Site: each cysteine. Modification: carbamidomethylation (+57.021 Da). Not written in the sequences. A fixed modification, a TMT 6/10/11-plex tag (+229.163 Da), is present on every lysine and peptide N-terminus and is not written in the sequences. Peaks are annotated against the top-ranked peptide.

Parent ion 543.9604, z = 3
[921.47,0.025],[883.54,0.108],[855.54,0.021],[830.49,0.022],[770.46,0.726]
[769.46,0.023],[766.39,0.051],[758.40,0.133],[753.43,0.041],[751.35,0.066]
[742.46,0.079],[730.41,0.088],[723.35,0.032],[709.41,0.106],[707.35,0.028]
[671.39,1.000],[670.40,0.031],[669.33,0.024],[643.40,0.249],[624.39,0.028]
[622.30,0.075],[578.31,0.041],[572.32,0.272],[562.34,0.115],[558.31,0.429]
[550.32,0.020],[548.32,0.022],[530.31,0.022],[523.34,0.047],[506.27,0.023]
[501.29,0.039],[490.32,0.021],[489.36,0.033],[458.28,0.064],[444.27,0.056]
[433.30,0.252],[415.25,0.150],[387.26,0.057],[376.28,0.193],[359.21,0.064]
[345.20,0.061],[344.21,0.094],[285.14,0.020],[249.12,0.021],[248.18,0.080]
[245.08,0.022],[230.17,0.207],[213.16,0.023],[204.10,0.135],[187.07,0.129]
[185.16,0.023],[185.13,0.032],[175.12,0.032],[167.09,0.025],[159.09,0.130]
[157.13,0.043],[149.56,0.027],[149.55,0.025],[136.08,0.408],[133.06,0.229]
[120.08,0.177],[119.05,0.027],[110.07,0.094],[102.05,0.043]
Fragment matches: 102.05 imm. E | 120.08 imm. F | 136.08 imm. Y | 159.09 imm. W | 230.17 intact tag | 359.21 b1+ | 376.28 y1+ | 433.30 y2+ | 458.28 b2+ | 562.34 y3+ | 572.32 b3+ | 709.41 y4+ | 730.41 a4+ | 758.40 b4+ | 921.47 b5+
Rank 1: EVNWYFEGK - 0.99
PTMs: only the fixed ones
Molecular formula: C72[13C]8H114N14[15N]2O20
Monoisotopic mass: 1628.8604 Da
Share of listed intensity explained: 33%
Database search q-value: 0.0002
Order not shown by the fragments: none

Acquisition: Sample species: Sus scrofa domesticus. Experimental condition: strain: Large White; material: myocardial tissue. The digesting enzyme was trypsin. MS/MS on Orbitrap Fusion, fragmentation by HCD.